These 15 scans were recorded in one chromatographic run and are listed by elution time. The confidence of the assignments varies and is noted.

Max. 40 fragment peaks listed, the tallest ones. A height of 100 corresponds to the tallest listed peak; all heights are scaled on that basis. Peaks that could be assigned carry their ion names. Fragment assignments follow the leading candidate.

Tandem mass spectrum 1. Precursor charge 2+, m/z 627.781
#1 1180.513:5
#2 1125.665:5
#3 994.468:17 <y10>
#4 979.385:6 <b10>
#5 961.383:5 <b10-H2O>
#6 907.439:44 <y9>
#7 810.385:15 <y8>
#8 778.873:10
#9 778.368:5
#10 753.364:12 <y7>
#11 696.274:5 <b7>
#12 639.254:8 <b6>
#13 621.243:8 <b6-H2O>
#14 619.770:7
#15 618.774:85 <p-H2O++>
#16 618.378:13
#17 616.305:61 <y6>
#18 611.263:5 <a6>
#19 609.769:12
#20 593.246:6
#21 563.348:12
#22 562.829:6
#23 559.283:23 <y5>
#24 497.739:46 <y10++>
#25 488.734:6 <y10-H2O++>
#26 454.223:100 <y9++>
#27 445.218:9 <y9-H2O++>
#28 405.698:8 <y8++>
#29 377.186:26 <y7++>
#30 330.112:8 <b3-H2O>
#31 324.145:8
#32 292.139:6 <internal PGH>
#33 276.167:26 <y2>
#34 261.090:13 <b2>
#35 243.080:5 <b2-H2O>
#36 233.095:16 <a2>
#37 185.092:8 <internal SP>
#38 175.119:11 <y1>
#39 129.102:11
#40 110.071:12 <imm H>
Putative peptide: EMSPGHGPGETR (prob. 99%)

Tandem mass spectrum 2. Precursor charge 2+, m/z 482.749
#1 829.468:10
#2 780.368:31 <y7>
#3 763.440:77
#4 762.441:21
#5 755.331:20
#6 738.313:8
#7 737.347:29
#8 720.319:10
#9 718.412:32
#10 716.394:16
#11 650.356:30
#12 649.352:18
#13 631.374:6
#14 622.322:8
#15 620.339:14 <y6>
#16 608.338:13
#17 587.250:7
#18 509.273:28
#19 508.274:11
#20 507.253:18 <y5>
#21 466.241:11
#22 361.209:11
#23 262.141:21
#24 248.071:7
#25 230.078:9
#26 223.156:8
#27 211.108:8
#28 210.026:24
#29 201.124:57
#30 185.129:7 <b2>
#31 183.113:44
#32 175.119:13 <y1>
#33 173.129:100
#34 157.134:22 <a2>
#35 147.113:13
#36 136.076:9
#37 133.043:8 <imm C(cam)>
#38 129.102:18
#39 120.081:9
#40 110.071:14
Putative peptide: AIC[Carbamidomethyl]LSTGSR (prob. 90%)
Probably mixed in: EVDNFVDK (2+), giving y1 147.113, y2 262.141, y3 361.209, y4 508.274, y5 622.322, y6 737.347

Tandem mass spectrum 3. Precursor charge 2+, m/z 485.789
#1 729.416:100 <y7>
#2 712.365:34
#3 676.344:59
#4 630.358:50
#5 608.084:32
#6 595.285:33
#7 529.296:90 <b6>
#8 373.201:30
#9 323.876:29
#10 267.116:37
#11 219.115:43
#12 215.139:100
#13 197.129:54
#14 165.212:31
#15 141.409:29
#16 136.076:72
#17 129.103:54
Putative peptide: AGLLSSPVAR (prob. 60%)

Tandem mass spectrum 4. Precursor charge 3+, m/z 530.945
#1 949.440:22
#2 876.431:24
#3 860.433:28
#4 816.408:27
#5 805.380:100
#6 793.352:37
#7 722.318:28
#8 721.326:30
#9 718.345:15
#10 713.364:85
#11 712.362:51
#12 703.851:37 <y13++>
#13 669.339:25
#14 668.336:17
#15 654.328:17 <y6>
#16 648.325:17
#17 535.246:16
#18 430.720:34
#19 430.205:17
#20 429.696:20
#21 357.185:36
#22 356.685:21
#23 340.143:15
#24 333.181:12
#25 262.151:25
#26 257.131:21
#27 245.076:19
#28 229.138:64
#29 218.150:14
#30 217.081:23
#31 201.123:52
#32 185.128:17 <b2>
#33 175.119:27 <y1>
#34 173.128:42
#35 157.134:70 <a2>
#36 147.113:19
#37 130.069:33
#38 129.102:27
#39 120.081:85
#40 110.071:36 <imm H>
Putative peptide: AISC[Carbamidomethyl]VGHLVGHLGDR (prob. 60%)

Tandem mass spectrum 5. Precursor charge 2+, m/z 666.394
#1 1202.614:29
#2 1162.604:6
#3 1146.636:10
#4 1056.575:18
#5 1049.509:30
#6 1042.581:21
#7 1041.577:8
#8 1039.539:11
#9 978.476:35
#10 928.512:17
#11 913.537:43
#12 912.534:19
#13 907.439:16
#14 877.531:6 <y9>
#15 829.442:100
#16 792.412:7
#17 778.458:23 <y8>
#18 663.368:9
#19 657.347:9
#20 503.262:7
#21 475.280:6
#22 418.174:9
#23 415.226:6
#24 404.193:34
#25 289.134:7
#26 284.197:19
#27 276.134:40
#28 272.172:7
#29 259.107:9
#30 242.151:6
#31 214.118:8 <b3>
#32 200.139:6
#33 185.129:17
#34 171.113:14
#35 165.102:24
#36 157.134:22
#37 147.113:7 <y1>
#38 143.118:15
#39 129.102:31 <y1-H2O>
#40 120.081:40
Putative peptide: AAALQVPHAVGAVK (prob. 90%)
Probably mixed in: GILAADESTGSIAK (2+), giving b2 171.113, b3 284.197, y7 663.368, y8 792.412, y9 907.439, y10 978.476, y11 1049.509

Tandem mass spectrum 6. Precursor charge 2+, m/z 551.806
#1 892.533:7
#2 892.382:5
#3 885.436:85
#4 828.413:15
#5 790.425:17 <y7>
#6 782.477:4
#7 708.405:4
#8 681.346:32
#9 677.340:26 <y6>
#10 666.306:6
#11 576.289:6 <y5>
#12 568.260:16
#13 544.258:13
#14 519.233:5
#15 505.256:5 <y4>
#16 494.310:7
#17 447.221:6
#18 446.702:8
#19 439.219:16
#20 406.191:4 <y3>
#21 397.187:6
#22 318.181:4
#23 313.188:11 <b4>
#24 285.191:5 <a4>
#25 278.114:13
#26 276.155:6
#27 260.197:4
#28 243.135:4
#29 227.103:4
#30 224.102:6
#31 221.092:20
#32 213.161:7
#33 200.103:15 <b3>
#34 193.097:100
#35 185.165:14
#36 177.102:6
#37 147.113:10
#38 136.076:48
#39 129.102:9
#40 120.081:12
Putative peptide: GAALITAVAC[Carbamidomethyl]R (prob. 90%)

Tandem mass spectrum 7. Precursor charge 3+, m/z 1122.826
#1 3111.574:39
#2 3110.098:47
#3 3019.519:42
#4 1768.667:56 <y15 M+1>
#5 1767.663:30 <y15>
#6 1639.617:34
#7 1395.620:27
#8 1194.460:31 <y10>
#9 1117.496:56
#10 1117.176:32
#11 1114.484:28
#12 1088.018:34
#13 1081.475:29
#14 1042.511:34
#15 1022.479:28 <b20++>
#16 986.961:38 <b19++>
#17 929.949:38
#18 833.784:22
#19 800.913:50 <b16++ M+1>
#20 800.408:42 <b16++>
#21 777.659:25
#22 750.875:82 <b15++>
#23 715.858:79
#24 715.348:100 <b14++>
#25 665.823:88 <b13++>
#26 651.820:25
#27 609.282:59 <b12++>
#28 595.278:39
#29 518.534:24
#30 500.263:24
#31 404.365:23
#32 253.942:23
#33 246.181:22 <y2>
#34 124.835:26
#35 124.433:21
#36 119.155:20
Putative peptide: C[Carbamidomethyl]GSGPVHISGQHLVAVEEDAESEDEDEEDVK (prob. 90%)

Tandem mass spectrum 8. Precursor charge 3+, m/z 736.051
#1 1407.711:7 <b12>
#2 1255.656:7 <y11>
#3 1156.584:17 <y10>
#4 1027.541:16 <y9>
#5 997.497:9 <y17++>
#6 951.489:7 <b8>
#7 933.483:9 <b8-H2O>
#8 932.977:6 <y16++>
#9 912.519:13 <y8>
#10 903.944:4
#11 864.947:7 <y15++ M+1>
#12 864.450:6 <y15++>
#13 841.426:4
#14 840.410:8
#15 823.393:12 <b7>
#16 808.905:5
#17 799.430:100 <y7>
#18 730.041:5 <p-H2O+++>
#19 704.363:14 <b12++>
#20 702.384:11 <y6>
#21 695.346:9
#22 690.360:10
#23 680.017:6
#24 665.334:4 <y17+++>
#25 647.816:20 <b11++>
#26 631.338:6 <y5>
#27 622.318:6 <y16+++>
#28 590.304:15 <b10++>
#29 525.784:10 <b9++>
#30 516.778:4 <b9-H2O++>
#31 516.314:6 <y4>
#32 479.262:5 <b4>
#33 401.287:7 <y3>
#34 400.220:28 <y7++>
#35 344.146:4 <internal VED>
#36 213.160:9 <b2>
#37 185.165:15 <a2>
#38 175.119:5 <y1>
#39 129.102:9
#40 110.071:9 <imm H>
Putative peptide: LVEHSEQKVEDLPADDILR (prob. 99%)

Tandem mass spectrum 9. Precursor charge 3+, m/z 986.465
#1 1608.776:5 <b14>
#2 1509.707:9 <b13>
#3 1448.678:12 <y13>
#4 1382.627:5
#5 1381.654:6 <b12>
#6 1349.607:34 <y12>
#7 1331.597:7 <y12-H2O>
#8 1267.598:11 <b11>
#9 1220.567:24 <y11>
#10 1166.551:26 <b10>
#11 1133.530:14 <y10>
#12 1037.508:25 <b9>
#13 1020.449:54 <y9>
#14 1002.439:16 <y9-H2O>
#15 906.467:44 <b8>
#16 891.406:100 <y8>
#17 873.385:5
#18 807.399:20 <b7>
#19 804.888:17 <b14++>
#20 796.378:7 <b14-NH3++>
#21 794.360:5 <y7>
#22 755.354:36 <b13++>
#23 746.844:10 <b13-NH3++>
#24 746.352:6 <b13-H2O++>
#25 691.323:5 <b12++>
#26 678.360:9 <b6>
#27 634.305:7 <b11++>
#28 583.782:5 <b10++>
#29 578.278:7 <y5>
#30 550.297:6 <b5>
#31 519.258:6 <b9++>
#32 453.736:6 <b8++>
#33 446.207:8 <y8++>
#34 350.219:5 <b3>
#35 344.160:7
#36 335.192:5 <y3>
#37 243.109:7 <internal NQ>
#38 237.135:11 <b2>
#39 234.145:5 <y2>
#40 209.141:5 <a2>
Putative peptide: HVIAEQEVMETNQVESIEPSENETSK (prob. 99%)

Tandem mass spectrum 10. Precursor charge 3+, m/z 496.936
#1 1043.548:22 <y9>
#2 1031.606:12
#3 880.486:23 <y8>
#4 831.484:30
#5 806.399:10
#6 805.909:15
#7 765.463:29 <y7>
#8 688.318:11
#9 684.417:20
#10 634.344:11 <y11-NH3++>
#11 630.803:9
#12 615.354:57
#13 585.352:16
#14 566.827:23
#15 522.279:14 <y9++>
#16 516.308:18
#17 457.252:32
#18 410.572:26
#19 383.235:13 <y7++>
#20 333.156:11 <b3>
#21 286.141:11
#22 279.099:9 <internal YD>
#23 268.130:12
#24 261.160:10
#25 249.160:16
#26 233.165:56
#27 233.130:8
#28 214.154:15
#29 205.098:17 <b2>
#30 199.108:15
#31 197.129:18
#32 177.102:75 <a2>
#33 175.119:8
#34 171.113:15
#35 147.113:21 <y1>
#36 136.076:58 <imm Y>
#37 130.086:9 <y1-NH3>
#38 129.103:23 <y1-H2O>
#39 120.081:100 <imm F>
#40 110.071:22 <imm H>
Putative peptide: GFQIYDGPIHLTK (prob. 99%)
Probably mixed in: FIPTSIFVKPQGR (3+), giving y1 175.119, b2 261.160, y4 457.252, y6 684.417, y7 831.484, y9 1031.606

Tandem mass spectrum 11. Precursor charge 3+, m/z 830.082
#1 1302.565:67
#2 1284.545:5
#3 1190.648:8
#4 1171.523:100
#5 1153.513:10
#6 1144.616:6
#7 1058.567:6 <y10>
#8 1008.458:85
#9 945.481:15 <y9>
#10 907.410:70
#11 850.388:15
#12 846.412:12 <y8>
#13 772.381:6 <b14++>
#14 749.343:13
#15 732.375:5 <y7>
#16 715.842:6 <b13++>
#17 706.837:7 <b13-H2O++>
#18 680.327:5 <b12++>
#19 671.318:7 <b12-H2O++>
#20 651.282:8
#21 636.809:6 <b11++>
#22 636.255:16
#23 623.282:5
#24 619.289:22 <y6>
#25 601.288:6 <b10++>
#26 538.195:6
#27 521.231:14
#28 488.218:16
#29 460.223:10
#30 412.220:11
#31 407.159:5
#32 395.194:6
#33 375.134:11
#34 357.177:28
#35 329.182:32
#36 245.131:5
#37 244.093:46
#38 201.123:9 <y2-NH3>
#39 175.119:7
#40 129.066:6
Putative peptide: NKHEMVVYEAASAIVNLPGC[Carbamidomethyl]SAK (prob. 90%)

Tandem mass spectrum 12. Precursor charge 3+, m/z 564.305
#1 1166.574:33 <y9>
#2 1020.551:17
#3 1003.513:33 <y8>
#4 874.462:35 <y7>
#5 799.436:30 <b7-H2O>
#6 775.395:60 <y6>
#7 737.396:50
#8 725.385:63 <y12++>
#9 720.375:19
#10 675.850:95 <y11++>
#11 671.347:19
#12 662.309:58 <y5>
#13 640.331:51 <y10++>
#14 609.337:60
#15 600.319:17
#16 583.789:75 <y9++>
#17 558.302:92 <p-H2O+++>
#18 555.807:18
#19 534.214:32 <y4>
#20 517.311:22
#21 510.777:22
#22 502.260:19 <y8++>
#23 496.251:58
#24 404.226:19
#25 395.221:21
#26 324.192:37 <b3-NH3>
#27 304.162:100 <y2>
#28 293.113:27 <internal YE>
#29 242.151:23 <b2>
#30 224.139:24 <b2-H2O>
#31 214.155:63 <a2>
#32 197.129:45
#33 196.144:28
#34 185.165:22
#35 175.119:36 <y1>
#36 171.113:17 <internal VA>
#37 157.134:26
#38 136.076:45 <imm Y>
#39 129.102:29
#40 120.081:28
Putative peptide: QLVAIYEVLKDDER (prob. 99%)

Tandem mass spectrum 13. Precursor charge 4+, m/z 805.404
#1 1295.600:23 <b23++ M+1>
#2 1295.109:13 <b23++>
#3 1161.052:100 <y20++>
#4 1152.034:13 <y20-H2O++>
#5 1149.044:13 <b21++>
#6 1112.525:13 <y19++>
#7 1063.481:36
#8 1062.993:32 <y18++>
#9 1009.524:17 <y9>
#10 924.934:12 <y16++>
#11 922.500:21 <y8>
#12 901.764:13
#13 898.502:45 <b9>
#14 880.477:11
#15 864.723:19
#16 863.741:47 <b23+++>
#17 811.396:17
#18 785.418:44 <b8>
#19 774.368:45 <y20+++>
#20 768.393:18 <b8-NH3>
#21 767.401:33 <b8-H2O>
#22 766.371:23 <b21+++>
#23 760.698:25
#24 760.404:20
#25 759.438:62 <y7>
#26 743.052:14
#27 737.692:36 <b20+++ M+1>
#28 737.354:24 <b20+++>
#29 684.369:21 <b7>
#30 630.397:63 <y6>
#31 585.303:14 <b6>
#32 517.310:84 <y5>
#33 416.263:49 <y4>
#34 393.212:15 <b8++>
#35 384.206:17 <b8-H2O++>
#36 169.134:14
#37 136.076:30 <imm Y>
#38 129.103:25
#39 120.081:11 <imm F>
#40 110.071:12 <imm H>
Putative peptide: KDNVAGVTLPVFEHYHEGTDSYELTGLAR (prob. 90%)

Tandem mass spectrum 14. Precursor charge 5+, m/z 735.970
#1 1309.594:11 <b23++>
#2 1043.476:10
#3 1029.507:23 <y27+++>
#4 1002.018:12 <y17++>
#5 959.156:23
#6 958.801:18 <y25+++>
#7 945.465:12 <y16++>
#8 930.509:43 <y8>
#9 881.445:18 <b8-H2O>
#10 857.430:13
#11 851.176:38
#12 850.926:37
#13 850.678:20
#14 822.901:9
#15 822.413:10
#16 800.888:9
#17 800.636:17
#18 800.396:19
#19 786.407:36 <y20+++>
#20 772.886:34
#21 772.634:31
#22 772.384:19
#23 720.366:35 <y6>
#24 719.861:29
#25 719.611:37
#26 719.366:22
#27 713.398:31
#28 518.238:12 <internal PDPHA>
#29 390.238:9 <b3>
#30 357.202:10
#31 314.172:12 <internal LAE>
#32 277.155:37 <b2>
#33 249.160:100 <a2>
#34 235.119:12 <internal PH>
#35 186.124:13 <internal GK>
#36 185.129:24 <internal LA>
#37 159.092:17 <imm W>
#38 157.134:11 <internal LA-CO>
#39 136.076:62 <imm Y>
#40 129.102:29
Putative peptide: YILAEPDPHAPDPEKLELDC[Carbamidomethyl]WAGKPIPGDLYR (prob. 90%)

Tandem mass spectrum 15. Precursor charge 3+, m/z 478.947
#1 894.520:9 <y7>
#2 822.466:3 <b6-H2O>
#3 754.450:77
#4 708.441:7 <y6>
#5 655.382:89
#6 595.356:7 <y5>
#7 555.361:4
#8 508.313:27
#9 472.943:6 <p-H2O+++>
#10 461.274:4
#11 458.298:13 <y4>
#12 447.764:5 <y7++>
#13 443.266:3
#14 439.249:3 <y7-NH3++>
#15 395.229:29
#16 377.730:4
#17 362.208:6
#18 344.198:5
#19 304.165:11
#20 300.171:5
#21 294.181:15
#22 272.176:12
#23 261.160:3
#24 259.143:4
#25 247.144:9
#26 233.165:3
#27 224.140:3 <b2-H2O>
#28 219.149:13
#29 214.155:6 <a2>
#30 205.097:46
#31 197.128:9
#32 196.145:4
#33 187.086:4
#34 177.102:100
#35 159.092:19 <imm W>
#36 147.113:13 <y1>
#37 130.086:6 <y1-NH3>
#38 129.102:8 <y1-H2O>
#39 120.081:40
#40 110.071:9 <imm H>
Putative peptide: QLWIWLHPTLK (prob. 99%)
Probably mixed in: GFVFITFK (2+), giving b2 205.097, y2 294.181, b3 304.165, y3 395.229, y4 508.313, y5 655.382, y6 754.450

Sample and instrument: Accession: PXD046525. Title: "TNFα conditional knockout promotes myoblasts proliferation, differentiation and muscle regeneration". The sample comes from Mus musculus. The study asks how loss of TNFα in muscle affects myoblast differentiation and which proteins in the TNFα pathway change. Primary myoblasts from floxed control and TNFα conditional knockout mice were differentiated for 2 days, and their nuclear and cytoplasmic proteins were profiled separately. Sample conditions: material: primary myoblasts; genotype: floxed control (Tnf flox); time: 2 days differentiation; extract: nuclear protein fraction. The digesting enzyme was trypsin. MS instrument: Orbitrap Exploris 480 | fragmentation: HCD.